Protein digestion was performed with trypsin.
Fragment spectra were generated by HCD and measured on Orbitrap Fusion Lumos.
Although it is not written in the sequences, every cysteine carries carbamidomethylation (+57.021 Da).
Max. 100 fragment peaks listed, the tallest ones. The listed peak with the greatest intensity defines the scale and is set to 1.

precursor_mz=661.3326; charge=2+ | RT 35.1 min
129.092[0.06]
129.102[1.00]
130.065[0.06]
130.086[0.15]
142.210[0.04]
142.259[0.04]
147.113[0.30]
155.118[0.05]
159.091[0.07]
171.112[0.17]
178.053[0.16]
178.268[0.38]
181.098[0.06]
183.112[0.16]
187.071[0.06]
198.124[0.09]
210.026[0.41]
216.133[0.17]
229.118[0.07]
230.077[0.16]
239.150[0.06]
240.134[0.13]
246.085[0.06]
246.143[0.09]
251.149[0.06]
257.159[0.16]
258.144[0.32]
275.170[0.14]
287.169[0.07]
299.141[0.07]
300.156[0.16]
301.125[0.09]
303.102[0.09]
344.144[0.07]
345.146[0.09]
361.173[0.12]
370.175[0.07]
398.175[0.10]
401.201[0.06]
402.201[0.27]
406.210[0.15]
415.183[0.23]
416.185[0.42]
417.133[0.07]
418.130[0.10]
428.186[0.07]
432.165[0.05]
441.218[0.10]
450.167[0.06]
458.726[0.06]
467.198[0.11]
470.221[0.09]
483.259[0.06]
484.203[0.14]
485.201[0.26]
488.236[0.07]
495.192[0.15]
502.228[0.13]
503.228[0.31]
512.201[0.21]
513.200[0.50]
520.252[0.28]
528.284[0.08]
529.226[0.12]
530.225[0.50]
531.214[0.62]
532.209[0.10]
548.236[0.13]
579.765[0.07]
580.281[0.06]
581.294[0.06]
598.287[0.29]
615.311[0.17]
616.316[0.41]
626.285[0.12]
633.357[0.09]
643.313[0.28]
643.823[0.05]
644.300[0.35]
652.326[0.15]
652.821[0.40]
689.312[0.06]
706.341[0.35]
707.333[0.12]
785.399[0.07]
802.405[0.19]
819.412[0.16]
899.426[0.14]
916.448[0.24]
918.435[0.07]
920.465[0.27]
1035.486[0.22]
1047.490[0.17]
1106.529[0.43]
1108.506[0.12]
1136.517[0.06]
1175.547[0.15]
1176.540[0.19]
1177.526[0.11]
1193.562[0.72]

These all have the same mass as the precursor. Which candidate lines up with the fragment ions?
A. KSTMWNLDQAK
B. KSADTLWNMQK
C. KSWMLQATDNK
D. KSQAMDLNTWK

Option: B; peptide: KSADTLWNMQK.

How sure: 0.99
Fragment assignments:
m/z 147.113: y1
m/z 275.170: y2
m/z 406.210: y3
m/z 520.252: y4
m/z 706.341: y5
m/z 819.412: y6
m/z 920.465: y7
m/z 1035.486: y8
m/z 1106.529: y9
m/z 1193.562: y10
m/z 216.133: b2
m/z 287.169: b3
m/z 402.201: b4
m/z 802.405: b7
m/z 916.448: b8
m/z 458.726: b8 2+
m/z 1047.490: b9
m/z 1175.547: b10
m/z 129.102: y1-H2O
m/z 130.086: y1-NH3
m/z 257.159: y2-H2O
m/z 258.144: y2-NH3
m/z 503.228: y4-NH3
m/z 689.312: y5-NH3
m/z 1176.540: y10-NH3
m/z 198.124: b2-H2O
m/z 300.156: b6-NH3 2+
m/z 899.426: b8-NH3
m/z 579.765: b10-NH3 2+
m/z 652.326: precursor-H2O 2+
m/z 652.821: precursor-NH3 2+
m/z 401.201: internal ADTL
m/z 432.165: internal WNM
m/z 159.091: immonium W